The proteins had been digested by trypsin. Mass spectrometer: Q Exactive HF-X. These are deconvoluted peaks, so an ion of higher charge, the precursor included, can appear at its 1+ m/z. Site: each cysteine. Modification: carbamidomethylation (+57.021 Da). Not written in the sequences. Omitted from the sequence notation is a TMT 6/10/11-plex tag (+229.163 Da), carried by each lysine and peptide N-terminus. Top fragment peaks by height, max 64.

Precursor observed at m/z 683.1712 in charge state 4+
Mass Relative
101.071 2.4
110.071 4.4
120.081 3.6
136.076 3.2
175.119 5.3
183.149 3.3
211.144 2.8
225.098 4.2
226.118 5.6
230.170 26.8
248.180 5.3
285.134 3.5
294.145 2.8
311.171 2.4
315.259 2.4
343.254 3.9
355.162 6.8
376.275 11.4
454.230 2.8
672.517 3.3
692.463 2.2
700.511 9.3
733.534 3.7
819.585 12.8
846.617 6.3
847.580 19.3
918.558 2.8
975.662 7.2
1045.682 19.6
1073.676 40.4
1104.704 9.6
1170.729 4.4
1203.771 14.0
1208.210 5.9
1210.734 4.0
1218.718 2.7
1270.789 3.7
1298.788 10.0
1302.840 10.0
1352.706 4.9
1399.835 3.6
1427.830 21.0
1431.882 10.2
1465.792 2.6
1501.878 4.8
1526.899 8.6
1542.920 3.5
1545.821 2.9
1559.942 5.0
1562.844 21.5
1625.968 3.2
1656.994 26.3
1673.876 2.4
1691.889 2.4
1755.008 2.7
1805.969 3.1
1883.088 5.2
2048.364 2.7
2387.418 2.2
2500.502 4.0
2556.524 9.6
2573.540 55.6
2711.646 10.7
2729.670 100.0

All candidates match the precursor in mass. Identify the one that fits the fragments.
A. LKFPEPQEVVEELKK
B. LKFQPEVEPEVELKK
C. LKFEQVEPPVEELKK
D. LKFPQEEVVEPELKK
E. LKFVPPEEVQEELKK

A, peptide LKFPEPQEVVEELKK.

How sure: confident, 99%
Peak identities: 2729.670 [parent] | 1073.676 [b5] | 230.170 [tag ion] | 1656.994 [y10] | 1427.830 [b8] | 1045.682 [a5] | 847.580 [b3] | 1203.771 [y6] | 819.585 [a3] | 376.275 [y1] | 1431.882 [y8] | 1302.840 [y7] | 1298.788 [b7] | 1104.704 [y5] | 700.511 [b2] | 1526.899 [b9] | 975.662 [y4] | 355.162 [int EPQ] | 846.617 [y3] | 226.118 [int PQ] | 1883.088 [y12] | 1559.942 [y9] | 1170.729 [b6] | 343.254 [b1] | 733.534 [y2] | 1270.789 [a7] | 1399.835 [a8] | 120.081 [F immonium] | 1542.920 [y9-17] | 672.517 [a2] | 1625.968 [b10] | 454.230 [int PQEV] | 1755.008 [b11] | 315.259 [a1] | 101.071 [Q immonium] | 2387.418 [y14]